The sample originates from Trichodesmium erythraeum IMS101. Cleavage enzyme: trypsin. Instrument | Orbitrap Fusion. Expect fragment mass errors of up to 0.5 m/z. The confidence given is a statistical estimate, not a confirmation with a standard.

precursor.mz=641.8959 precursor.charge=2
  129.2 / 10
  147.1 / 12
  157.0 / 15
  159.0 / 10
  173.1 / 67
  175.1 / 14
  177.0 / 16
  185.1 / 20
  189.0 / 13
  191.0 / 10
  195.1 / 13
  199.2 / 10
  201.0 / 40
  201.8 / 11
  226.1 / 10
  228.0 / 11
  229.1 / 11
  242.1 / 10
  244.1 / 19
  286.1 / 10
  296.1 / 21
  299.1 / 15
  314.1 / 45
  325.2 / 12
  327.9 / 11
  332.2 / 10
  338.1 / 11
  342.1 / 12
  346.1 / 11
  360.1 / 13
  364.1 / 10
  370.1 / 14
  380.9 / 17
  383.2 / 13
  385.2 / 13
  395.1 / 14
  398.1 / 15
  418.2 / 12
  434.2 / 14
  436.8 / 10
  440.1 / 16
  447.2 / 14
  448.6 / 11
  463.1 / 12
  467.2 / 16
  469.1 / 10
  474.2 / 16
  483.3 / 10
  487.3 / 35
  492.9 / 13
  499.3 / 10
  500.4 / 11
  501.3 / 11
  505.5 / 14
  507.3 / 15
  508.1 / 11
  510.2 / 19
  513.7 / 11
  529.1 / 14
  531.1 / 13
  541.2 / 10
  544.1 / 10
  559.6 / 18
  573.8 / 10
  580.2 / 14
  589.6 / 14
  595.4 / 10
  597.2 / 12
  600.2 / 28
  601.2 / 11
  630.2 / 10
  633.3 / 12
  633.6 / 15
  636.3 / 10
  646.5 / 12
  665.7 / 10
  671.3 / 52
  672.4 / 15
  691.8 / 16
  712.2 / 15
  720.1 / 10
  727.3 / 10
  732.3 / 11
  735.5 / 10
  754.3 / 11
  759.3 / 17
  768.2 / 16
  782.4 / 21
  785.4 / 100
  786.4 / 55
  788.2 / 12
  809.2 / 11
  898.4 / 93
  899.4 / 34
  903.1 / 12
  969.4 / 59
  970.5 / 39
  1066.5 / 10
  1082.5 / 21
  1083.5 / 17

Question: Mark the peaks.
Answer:
m/z 175.1: y1
m/z 487.3: y4
m/z 600.2: y5
m/z 671.3: y6
m/z 785.4: y7
m/z 898.4: y8
m/z 969.4: y9
m/z 1082.5: y10
m/z 201.0: b2
m/z 314.1: b3
m/z 385.2: b4
m/z 157.0: y1-H2O
m/z 228.0: y2-H2O
m/z 296.1: b3-H2O
m/z 173.1: a2
m/z 286.1: a3
m/z 601.2: y5 13C
m/z 672.4: y6 13C
m/z 786.4: y7 13C
m/z 899.4: y8 13C
m/z 970.5: y9 13C
m/z 1083.5: y10 13C

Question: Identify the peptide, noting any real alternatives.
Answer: SLLALNALLQAR 0.99

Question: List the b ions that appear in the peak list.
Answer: b2, b3 and b4.